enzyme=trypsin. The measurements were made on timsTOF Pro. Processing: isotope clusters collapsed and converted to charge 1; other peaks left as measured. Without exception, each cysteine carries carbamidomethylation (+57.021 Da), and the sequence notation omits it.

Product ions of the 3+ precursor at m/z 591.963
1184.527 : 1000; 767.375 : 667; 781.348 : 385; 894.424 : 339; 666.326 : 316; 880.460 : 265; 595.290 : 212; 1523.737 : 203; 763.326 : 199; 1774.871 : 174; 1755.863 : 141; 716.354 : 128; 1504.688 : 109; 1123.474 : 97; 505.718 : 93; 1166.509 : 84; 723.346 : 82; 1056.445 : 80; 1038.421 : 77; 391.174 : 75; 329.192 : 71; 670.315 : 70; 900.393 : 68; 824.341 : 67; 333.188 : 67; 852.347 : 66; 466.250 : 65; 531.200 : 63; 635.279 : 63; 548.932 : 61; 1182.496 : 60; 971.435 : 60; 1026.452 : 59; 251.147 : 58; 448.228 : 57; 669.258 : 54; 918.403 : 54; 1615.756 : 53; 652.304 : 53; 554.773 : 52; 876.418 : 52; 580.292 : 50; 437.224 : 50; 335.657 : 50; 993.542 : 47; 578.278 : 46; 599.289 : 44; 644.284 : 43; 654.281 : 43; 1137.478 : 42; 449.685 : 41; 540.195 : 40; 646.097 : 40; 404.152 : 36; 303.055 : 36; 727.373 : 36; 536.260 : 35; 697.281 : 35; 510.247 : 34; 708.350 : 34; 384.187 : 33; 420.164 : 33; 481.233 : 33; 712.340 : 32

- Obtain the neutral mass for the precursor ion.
  Mass (neutral) 1772.867 Da, computed as (m/z − 1.00728) × 3.

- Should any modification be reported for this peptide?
  Negative.

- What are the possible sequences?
  1. LHTEGDQLLTAEHPGR (confidence 99%)

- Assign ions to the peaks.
  767.375 y7
781.348 b7
894.424 b8
666.326 y6
880.460 y8
595.290 y5
1523.737 y14
763.326 b7-H2O
723.346 b13^2
391.174 b7^2
329.192 y3
466.250 y4
635.279 b6-H2O
251.147 b2
554.773 b10^2
876.418 b8-H2O
993.542 y9
578.278 y5-NH3
384.187 y7^2
481.233 b4

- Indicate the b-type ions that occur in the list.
  b2, b4, b7, b8, b10 and b13.

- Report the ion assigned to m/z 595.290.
  The signal at m/z 595.290 corresponds to y5, namely the last 5 residues (EHPGR), charge 1+.

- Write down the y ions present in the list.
  y3, y4, y5, y6, y7, y8, y9 and y14.

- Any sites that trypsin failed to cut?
  None.